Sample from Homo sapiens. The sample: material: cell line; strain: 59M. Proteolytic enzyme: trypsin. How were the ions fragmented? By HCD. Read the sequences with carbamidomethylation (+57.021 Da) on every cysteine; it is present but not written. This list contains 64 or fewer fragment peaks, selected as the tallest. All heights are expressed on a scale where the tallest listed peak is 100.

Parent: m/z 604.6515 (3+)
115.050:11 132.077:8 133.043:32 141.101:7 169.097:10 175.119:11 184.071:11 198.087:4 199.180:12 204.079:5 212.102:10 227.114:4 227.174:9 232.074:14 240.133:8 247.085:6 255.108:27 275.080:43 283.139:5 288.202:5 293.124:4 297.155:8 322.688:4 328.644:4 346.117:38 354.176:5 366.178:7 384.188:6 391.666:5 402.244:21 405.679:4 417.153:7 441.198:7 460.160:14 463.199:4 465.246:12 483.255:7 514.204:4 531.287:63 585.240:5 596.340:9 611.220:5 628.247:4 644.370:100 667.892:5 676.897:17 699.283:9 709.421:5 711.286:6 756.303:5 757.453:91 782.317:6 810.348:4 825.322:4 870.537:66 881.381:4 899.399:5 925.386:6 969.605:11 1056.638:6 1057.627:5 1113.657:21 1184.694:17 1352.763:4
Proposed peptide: [Carbamyl]-ACANPAAGSVILLENLR, firm, 99%
Formula: C76H130N24O25S; Theoretical neutral mass: 1810.9360 Da; Precursor error: -1.8 ppm; Intensity explained: 81%; Bonds covered: 15 of 16; Taxon: Homo sapiens; Neutral mass: 1810.933 Da; Residues whose order the peaks leave open: P5-A6
Peak annotations: 644.370 is y5, 757.453 is y6, 870.537 is y7, 531.287 is y4, 275.080 is b2, 346.117 is b3, 133.043 is imm C(cam), 402.244 is y3, 1113.657 is y10, 1184.694 is y11, 676.897 is y13++, 460.160 is b4, 232.074 is internal CA, 199.180 is internal IL-CO, 969.605 is y8, 115.050 is b1, 175.119 is y1, 169.097 is internal PA, 212.102 is internal NP, 699.283 is b7, 227.174 is internal IL, 240.133 is internal PAA, 297.155 is internal PAAG, 483.255 is internal PAAGSV, 141.101 is internal PA-CO, 1056.638 is y9, 384.188 is internal PAAGS, 925.386 is b10-NH3, 247.085 is a2, 204.079 is internal CA-CO, 354.176 is internal ANPA, 667.892 is y13-H2O++, 288.202 is y2, 611.220 is b6-NH3, 756.303 is b8, 283.139 is internal ANP, 322.688 is y5++, 825.322 is b9-H2O, 628.247 is b6